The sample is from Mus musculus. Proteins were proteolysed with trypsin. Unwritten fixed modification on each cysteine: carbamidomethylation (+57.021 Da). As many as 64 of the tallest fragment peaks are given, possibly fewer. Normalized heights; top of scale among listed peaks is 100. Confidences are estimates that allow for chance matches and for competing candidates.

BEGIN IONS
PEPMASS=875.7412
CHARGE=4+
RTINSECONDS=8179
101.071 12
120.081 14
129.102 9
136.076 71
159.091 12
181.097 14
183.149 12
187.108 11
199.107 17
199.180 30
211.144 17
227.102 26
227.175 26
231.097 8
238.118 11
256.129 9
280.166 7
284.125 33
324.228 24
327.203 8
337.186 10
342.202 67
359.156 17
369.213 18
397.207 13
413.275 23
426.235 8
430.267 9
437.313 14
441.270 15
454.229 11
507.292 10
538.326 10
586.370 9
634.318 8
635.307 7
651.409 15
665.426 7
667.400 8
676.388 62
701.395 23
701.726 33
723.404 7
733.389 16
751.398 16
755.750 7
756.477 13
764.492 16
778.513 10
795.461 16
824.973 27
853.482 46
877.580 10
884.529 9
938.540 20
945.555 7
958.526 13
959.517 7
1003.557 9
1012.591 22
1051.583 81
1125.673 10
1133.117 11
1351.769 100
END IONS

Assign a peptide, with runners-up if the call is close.
LLDVPILLTEQYPEGLGPTVPELGAQGIRPVSK
Estimated probability: 99%

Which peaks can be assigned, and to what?
101.07 (immonium Q); 129.10 (y1-H2O); 136.08 (immonium Y); 181.10 (int PT-H2O); 183.15 (int PI-CO); 187.11 (int VS); 199.11 (int PT); 199.18 (a2); 211.14 (int PI); 227.10 (int PE); 227.18 (b2); 231.10 (int TE); 238.12 (int GPT-H2O); 256.13 (int GPT); 284.13 (int PEG); 324.23 (int PIL); 342.20 (b3); 359.16 (int TEQ); 369.21 (int LGPT); 397.21 (int PEGL); 413.28 (a4); 430.27 (y4); 437.31 (int PILL); 441.27 (b4); 454.23 (int PEGLG); 538.33 (b5); 586.37 (y5); 651.41 (b6); 667.40 (int PILLTE); 676.39 (y13^2); 701.40 (y21^3); 701.73 (y21^3 13C); 755.75 (y22^3); 756.48 (y7); 764.49 (b7); 824.97 (y16^2); 853.48 (y17^2); 877.58 (b8); 884.53 (y8); 938.54 (y19^2); 1012.59 (y10); 1051.58 (y21^2); 1125.67 (y11); 1133.12 (y22^2); 1351.77 (y13)

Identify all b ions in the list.
b2, b3, b4, b5, b6, b7 and b8.

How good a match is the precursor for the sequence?
By calculation the m/z is 875.7407, which means an error of +0.5 ppm.

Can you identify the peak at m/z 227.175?
m/z 227.175, ion b2, the first 2 residues (LL), charge 1+.